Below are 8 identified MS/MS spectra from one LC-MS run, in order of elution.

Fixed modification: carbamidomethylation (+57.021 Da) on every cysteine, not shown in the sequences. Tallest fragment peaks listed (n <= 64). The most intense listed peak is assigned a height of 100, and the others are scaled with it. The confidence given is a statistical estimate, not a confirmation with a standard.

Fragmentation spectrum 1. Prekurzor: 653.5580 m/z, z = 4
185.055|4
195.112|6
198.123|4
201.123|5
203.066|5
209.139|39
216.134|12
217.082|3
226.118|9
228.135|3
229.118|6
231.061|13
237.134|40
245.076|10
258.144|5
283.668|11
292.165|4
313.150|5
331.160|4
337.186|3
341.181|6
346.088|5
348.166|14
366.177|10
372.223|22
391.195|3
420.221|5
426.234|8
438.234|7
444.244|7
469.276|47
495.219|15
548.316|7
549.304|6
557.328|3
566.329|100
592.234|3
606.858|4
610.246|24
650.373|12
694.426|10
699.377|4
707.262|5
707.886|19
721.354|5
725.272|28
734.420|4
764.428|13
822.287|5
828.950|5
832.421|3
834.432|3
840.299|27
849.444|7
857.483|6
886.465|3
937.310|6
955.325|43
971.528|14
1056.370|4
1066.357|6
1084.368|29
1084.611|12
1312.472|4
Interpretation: HVEEDDDDELDSKLNYKPPPQK
Estimated confidence: very high
Ion assignments:
  185.055 internal DS-H2O
  195.112 internal PP
  198.123 internal PQ-CO
  201.123 internal VE-CO
  203.066 internal DS
  209.139 a2
  216.134 internal SK
  217.082 internal ED-CO
  226.118 internal PQ
  228.135 internal LN
  229.118 internal VE
  231.061 internal DD
  237.134 b2
  245.076 internal ED
  258.144 y2-NH3
  283.668 y5 2+
  292.165 internal YK
  313.150 internal DSK-H2O
  331.160 internal DSK
  346.088 internal DDD
  348.166 b3-H2O
  366.177 b3
  372.223 y3
  391.195 internal LNY
  420.221 internal PPPQ
  444.244 internal LDSK
  469.276 y4
  495.219 b4
  549.304 y5-NH3
  566.329 y5
  592.234 b5-H2O
  606.858 y10 2+
  610.246 b5
  650.373 y11 2+
  694.426 y6
  699.377 y12-NH3 2+
  707.262 b6-H2O
  707.886 y12 2+
  725.272 b6
  764.428 y13 2+
  822.287 b7-H2O
  828.950 y14 2+
  840.299 b7
  857.483 y7
  886.465 y15 2+
  937.310 b8-H2O
  955.325 b8
  971.528 y8
  1056.370 a9
  1066.357 b9-H2O
  1084.368 b9
  1084.611 y9
  1312.472 b11

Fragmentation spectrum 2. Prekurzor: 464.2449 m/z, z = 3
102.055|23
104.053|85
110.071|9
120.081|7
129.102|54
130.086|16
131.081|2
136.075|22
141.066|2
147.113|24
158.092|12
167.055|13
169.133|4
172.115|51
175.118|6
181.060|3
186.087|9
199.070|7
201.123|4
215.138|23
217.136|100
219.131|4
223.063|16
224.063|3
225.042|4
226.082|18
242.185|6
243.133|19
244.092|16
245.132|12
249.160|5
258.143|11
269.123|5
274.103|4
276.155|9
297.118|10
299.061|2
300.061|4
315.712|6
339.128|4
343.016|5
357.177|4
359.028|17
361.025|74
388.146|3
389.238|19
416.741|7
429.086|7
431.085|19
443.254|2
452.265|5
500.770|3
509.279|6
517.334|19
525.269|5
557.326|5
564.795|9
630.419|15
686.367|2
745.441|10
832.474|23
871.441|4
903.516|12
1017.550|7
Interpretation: MLENASDIKLEK
Estimated confidence: very high
Ion assignments:
  102.055 immonium E
  104.053 immonium M
  129.102 y1-H2O
  130.086 y1-NH3
  147.113 y1
  158.092 internal NA-CO
  186.087 internal NA
  215.138 internal LE-CO
  217.136 a2
  226.082 internal EN-H2O
  242.185 internal IK
  243.133 internal LE
  244.092 internal EN
  245.132 b2
  258.143 y2-H2O
  274.103 internal ASD
  276.155 y2
  315.712 y5 2+
  357.177 internal LEN
  388.146 internal NASD
  389.238 y3
  416.741 y7 2+
  443.254 y8-H2O 2+
  452.265 y8 2+
  500.770 y9-NH3 2+
  509.279 y9 2+
  517.334 y4
  564.795 y10-H2O 2+
  630.419 y5
  745.441 y6
  832.474 y7
  903.516 y8
  1017.550 y9

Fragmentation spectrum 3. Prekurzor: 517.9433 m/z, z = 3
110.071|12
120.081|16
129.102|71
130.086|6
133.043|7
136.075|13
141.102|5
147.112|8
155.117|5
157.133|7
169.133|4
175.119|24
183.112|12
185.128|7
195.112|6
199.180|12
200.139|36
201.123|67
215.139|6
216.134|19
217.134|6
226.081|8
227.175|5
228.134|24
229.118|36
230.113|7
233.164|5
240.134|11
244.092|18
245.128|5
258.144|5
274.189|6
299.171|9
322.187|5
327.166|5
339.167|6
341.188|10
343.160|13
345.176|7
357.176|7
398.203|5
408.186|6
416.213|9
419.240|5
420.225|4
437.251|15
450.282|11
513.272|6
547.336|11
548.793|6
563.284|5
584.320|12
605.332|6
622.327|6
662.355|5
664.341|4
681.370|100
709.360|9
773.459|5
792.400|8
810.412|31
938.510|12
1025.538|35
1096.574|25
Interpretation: VENLASKEPFYVR
Estimated confidence: very high
Ion assignments:
  120.081 immonium F
  136.075 immonium Y
  157.133 internal LA-CO
  175.119 y1
  185.128 internal LA
  200.139 internal NL-CO
  201.123 a2
  216.134 internal SK
  217.134 internal PF-CO
  226.081 internal EN-H2O
  228.134 internal NL
  229.118 b2
  240.134 internal KE-H2O
  244.092 internal EN
  245.128 internal PF
  258.144 internal KE
  274.189 y2
  299.171 internal NLA
  327.166 internal SKE-H2O
  339.167 internal ENL-H2O
  341.188 y5 2+
  343.160 b3
  345.176 internal SKE
  357.176 internal ENL
  416.213 internal ASKE
  419.240 y3-H2O
  420.225 y3-NH3
  437.251 y3
  513.272 y8 2+
  548.793 y9 2+
  584.320 y4
  605.332 y10 2+
  662.355 y11 2+
  664.341 y5-NH3
  681.370 y5
  792.400 y6-H2O
  810.412 y6
  938.510 y7
  1025.538 y8
  1096.574 y9

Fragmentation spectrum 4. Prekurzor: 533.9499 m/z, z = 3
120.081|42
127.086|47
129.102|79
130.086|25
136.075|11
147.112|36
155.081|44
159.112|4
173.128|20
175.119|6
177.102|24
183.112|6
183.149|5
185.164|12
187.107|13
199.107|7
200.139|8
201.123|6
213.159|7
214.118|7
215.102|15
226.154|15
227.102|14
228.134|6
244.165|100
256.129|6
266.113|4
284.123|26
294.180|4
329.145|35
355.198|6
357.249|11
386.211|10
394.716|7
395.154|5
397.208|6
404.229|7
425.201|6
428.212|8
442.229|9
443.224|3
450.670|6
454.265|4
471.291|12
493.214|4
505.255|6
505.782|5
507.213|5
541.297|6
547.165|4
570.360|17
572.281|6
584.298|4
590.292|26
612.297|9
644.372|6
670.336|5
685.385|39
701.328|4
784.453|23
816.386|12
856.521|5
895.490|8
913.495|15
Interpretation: GFKAEGPEVDVNLPK
Estimated confidence: very high
Ion assignments:
  120.081 immonium F
  127.086 internal GP-CO
  129.102 y1-H2O
  130.086 y1-NH3
  147.112 y1
  155.081 internal GP
  177.102 a2
  187.107 internal VD-CO
  199.107 internal PE-CO
  200.139 internal KA
  214.118 internal VN
  215.102 internal VD
  226.154 y2-H2O
  227.102 internal PE
  228.134 internal NL
  244.165 y2
  266.113 internal EGP-H2O
  284.123 internal EGP
  329.145 internal DVN
  357.249 y3
  404.229 b4
  428.212 internal VDVN
  442.229 internal DVNL
  454.265 y4-NH3
  471.291 y4
  505.782 y9 2+
  570.360 y5
  572.281 b6-H2O
  590.292 b6
  685.385 y6
  784.453 y7
  816.386 b8
  895.490 y8-H2O
  913.495 y8

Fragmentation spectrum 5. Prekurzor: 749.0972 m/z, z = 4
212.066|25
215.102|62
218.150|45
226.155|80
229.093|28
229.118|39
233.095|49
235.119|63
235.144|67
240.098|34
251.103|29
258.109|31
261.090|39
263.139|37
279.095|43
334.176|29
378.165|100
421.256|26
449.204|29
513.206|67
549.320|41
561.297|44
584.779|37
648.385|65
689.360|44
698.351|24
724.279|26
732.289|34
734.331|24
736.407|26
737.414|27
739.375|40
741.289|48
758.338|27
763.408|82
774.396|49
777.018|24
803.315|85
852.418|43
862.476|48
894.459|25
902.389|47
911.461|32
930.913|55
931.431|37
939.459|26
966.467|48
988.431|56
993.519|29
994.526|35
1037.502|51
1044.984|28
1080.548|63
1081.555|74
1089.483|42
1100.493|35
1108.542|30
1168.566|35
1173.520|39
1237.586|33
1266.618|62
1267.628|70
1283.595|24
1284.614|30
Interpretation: VDYVAVEQLDGDNKYDAGEHGLQEAEK isolated at M+1
Estimated confidence: high
Ion assignments:
  215.102 b2
  378.165 b3
  584.779 y11 2+
  774.396 y7
  911.461 y8
  930.913 y17 2+
  988.431 y18 2+
  1044.984 y19 2+
  1100.493 y20-NH3 2+
  1168.566 y11
  1173.520 y21 2+
  1283.595 y12

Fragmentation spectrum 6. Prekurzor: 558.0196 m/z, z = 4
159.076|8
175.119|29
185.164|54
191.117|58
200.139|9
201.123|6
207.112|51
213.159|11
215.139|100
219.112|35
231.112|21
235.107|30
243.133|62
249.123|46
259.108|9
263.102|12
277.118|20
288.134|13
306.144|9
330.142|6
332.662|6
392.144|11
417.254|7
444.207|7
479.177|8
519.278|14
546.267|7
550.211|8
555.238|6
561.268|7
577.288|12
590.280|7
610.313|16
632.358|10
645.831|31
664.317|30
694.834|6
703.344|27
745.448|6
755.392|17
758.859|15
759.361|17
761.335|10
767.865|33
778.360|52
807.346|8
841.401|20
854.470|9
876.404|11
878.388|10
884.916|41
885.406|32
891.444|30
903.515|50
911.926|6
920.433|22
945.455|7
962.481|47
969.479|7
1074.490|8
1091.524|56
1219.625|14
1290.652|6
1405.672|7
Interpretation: IEFASFEDAKEALNSCNKR
Estimated confidence: very high
Ion assignments:
  159.076 internal AS
  175.119 y1
  191.117 internal FA-CO
  200.139 internal AK
  207.112 internal SF-CO
  215.139 a2
  219.112 internal FA
  235.107 internal SF
  243.133 b2
  249.123 internal EF-CO
  259.108 internal EF-H2O
  277.118 internal EF
  288.134 internal FAS-H2O
  306.144 internal FAS
  332.662 y5 2+
  392.144 internal FED
  417.254 y3
  444.207 internal EDAK
  479.177 internal SFED
  546.267 y9 2+
  561.268 y14 3+
  577.288 y4
  590.280 y15 3+
  610.313 y10 2+
  645.831 y11 2+
  664.317 y5
  694.834 y12-NH3 2+
  703.344 y12 2+
  758.859 y13-H2O 2+
  759.361 y13-H2O 2+ iso1
  761.335 y6-NH3
  767.865 y13 2+
  778.360 y6
  841.401 y14 2+
  876.404 y15-NH3 2+
  884.916 y15 2+
  891.444 y7
  911.926 y16-NH3 2+
  920.433 y16 2+
  945.455 y8-NH3
  962.481 y8
  1074.490 y9-NH3
  1091.524 y9
  1219.625 y10
  1290.652 y11
  1405.672 y12

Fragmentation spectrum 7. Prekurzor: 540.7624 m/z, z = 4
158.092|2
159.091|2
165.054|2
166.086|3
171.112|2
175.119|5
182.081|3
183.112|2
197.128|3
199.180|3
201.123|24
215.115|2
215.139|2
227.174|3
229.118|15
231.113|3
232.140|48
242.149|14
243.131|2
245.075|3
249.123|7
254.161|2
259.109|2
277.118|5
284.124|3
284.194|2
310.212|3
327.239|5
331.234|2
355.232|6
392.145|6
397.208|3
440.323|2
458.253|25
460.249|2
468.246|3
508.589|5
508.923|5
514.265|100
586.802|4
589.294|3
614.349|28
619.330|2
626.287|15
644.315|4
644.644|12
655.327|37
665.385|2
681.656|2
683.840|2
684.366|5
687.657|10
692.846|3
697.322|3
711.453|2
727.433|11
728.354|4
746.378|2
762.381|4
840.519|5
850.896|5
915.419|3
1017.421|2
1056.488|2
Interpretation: VEFEDPRDAADAVRELDGR
Estimated confidence: very high
Ion assignments:
  158.092 y1-NH3
  171.112 internal AV
  175.119 y1
  201.123 a2
  215.115 y2-NH3
  229.118 b2
  232.140 y2
  245.075 internal ED
  249.123 internal EF-CO
  254.161 internal PR
  259.109 internal EF-H2O
  277.118 internal EF
  392.145 internal FED
  458.253 y8 2+
  460.249 y4
  514.265 y14 3+
  586.802 y11 2+
  589.294 y5
  626.287 internal PRDAAD
  644.315 y12 2+
  644.644 y17 3+
  687.657 y18 3+
  762.381 y14-NH3 2+
  850.896 b15 2+

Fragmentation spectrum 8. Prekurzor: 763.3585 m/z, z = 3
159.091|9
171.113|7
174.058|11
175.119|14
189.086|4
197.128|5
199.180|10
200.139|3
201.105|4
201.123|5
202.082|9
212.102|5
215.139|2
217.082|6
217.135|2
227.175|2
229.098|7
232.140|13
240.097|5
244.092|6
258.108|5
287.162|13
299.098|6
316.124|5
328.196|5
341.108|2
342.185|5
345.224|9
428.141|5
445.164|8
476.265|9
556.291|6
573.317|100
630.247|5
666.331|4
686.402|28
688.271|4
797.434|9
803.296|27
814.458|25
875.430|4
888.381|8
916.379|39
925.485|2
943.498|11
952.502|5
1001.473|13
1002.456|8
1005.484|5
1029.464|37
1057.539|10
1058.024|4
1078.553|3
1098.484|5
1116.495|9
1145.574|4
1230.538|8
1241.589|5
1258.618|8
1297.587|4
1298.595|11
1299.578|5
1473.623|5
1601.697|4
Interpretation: (carb)-MDDQRDLISNNEQLPMLGR
Estimated confidence: very high
Ion assignments:
  171.113 internal LG
  175.119 y1
  199.180 internal LI-CO
  201.105 internal PM-CO
  201.123 internal IS
  202.082 internal SN
  227.175 internal LI
  229.098 internal PM
  232.140 y2
  240.097 internal EQ-H2O
  244.092 internal DQ
  258.108 internal EQ
  287.162 y5 2+
  316.124 internal SNN
  328.196 y3-NH3
  342.185 internal LPM
  345.224 y3
  445.164 internal SNNE
  476.265 y4
  556.291 y5-NH3
  573.317 y5
  686.402 y6
  797.434 y7-NH3
  814.458 y7
  925.485 y8-H2O
  943.498 y8
  1057.539 y9
  1241.589 y11-NH3
  1258.618 y11

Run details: Sample organism: Homo sapiens. Leukocyte subsets isolated from blood by positive magnetic enrichment of CD14, CD4, CD8, CD19 and CD56; quantitative proteome analysis by LC-MS/MS on a Q Exactive. Experimental condition: clinical group: rheumatoid arthritis; material: CD4+ T cells; treatment: tocilizumab; time: 4 months; method: LC-MS/MS Q Exactive. These are HCD spectra.